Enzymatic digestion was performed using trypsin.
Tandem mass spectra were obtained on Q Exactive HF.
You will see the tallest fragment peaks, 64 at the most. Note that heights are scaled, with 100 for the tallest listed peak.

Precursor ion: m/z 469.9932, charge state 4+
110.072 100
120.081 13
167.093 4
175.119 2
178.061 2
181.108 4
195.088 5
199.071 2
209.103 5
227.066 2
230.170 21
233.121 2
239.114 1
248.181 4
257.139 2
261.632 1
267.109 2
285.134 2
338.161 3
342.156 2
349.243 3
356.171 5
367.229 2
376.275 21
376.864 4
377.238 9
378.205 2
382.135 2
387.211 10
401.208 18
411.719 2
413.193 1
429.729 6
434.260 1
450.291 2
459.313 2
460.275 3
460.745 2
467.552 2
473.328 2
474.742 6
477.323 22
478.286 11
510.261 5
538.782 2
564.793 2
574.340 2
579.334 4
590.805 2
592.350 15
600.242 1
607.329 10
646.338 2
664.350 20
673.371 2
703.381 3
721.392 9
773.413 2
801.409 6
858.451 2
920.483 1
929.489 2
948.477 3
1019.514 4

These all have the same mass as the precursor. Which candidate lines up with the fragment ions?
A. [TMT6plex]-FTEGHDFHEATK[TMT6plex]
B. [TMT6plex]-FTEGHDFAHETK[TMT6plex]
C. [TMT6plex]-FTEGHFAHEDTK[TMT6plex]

[TMT6plex]-FTEGHFAHEDTK[TMT6plex], listed as C. Ion types: b and y; matched: 10 for A, 10 for B and 19 for C.

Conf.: very high
Peak assignments:
immonium H: 110.072
immonium F: 120.081
GH-CO internal: 167.093
AH-CO internal: 181.108
GH internal: 195.088
AH internal: 209.103
tag ion: 230.170
HE-CO internal: 239.114
HF-CO internal: 257.139
HE internal: 267.109
HF internal: 285.134
GHF internal: 342.156
a1: 349.243
HFA internal: 356.171
y1: 376.275
b1: 377.238
HED internal: 382.135
b5^2+: 401.208
GHFA internal: 413.193
y5^2+: 429.729
a2: 450.291
y2-H2O: 459.313
b2-H2O: 460.275
b10^3+: 467.552
b6^2+: 474.742
y2: 477.323
b2: 478.286
b7^2+: 510.261
y7^2+: 538.782
y3-H2O: 574.340
a3: 579.334
y3: 592.350
b3: 607.329
b4-H2O: 646.338
b4: 664.350
y4-H2O: 703.381
y4: 721.392
a5: 773.413
b5: 801.409
y5: 858.451
a6: 920.483
y6: 929.489
b6: 948.477
b7: 1019.514